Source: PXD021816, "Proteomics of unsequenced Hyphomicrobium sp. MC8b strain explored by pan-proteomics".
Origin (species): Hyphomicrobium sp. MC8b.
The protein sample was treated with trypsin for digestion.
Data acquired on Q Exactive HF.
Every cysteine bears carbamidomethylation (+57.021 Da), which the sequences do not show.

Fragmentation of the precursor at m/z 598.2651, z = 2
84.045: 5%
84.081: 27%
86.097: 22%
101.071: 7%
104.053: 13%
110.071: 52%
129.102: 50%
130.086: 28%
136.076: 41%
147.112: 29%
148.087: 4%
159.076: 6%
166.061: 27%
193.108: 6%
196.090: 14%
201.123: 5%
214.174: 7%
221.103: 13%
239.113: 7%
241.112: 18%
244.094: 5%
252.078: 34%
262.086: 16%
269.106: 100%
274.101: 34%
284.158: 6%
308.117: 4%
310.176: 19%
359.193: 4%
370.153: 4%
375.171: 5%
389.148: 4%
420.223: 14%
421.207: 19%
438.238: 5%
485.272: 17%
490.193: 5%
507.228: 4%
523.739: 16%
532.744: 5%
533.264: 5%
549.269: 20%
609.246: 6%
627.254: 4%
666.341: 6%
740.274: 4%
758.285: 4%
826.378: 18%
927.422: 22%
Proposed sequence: MHTCLDQYK - 99%
Modifications: only the fixed ones
Chemical formula: C50H78N14O16S2
Error: -0.4 ppm
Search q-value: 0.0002
Precursor neutral mass: 1194.516 Da
Order taken from the database: L5-D6
Peak annotations: 269.11 b2, 110.07 imm. H, 129.10 y1-H2O, 136.08 imm. Y, 147.11 y1, 130.09 y1-NH3, 84.08 imm. K-NH3, 927.42 y7, 86.10 imm. L/I, 421.21 y3-NH3, 310.18 y2, 241.11 a2, 826.38 y6, 262.09 internal TC, 523.74 y8-H2O^2, 420.22 y3-H2O, 221.10 internal HT-H2O, 104.05 imm. M, 101.07 imm. Q, 239.11 internal HT, 666.34 y5, 84.05 imm. Q-NH3, 244.09 internal DQ, 375.17 internal TCL, 438.24 y3, 490.19 internal TCLD, 532.74 y8^2, 370.15 b3, 389.15 internal CLD